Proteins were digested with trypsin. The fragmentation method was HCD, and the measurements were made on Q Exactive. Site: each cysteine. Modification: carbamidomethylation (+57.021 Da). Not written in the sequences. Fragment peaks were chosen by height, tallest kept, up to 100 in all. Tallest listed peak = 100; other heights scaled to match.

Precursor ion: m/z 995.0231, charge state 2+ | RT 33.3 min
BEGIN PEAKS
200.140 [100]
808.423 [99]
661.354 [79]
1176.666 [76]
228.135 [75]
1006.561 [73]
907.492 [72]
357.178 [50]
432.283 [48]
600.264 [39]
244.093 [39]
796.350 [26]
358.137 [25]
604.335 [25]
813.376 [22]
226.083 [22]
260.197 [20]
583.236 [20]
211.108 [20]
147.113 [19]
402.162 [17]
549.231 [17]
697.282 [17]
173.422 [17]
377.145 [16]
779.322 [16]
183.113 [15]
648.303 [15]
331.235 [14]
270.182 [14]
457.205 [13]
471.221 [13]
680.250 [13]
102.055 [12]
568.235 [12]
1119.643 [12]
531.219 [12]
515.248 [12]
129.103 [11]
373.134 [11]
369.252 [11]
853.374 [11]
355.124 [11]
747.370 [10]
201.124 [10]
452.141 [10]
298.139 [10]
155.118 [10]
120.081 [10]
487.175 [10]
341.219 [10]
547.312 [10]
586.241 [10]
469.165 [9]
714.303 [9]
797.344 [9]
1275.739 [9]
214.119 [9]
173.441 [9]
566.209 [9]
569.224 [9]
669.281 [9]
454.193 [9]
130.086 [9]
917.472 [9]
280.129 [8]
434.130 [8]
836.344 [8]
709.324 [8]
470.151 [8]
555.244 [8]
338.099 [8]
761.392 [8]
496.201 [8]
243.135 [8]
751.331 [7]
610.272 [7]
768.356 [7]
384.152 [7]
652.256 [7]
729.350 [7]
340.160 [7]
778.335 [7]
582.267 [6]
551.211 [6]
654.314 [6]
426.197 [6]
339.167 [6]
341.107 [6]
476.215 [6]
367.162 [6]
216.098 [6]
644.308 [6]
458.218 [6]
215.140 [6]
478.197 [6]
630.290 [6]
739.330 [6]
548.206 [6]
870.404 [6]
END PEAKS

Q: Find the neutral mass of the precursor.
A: 1988.032 Da, which is the difference m/z − 1.00728 multiplied by 2.

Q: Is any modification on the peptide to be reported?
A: The answer is no.

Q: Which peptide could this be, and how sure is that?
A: NLENENVGIVVFGGDTAIK
P(correct): 0.99

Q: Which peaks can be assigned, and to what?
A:
imm E	102.055
imm F	120.081
y1-18	129.103
y1-17	130.086
y1	147.113
a2	200.140
b2-17	211.108
int NV	214.119
int LE-28	215.140
int EN-28	216.098
int EN-18	226.083
b2	228.135
int LE	243.135
int EN	244.093
y2	260.197
int VGI	270.182
y3	331.235
b3-18	339.167
int ENE-18	355.124
b3	357.178
int NEN	358.137
int VGIV	369.252
int ENE	373.134
int FGGD	377.145
y4	432.283
b4-17	454.193
int NENV	457.205
b4	471.221
y5	547.312
b5-17	583.236
b5	600.264
y6	604.335
y7	661.354
b6-17	697.282
b6	714.303
b7-17	796.350
y8	808.423
b7	813.376
b8-17	853.374
b8	870.404
y9	907.492
y10	1006.561
y11	1119.643
y12	1176.666
y13	1275.739

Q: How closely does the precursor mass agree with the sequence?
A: The m/z should be 995.0180 in theory, so the error is +5.1 ppm.